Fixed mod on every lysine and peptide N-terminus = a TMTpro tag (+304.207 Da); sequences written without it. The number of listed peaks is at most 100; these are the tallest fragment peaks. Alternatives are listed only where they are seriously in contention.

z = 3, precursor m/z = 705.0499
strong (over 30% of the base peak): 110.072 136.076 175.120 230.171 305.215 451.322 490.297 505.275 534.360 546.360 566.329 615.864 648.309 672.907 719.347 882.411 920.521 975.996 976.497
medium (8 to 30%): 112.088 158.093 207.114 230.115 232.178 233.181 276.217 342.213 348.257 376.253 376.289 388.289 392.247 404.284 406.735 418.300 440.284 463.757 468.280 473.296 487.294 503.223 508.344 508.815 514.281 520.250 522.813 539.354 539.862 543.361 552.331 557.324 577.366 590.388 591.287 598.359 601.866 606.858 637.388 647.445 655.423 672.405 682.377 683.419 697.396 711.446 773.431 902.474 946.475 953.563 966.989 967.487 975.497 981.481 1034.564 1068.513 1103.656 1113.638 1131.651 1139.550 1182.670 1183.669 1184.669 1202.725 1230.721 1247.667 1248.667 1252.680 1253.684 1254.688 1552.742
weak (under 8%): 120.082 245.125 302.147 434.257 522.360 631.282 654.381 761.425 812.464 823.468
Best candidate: VRPASSAASVYAGAGGSGSR at M+1 (90%); else LQHENTFNNIM(+15.99)K (5%)
Modifications: only the fixed ones
Chemical formula: C82[13C]7H147N27[15N]2O30
Calculated monoisotopic mass: 2111.1044 Da
Bond coverage: 11 of 19
What each peak is (first sequence):
m/z 112.088: imm R-NH3
m/z 136.076: imm Y
m/z 158.093: y1-NH3
m/z 175.120: y1
m/z 230.115: int. SAA
m/z 245.125: y2-NH3
m/z 302.147: y3-NH3
m/z 305.215: cleaved tag
m/z 376.289: a1
m/z 404.284: b1
m/z 487.294: b7(2+)
m/z 503.223: y6-NH3
m/z 520.250: y6
m/z 522.813: b8(2+)
m/z 543.361: b2-NH3
m/z 557.324: b9-H2O(2+)
m/z 566.329: b9(2+)
m/z 591.287: y7
m/z 606.858: b10-H2O(2+)
m/z 615.864: b10(2+)
m/z 631.282: y8-NH3
m/z 648.309: y8
m/z 697.396: b11(2+)
m/z 711.446: b4-NH3
m/z 719.347: y9
m/z 761.425: b13(2+)
m/z 882.411: y10
m/z 981.481: y11
m/z 1068.513: y12
m/z 1103.656: a9
m/z 1113.638: b9-H2O
m/z 1131.651: b9
m/z 1139.550: y13
m/z 1202.725: a10
m/z 1230.721: b10
m/z 1552.742: y18
Likely also present: ANPWEGK, 2+, precursor 705.41. Ions: y1 451.322, b2 490.297, y2 508.344, y3 637.388, b4 773.431, y4 823.468, b5 902.474, y5 920.521, y6 1034.564

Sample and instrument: Taxonomy: Mus musculus. Conditions of this sample: run type: fraction series; material: liver; fraction: 48. Digestion protease: trypsin. Precursors were fragmented using HCD; instrument: Orbitrap Exploris 480.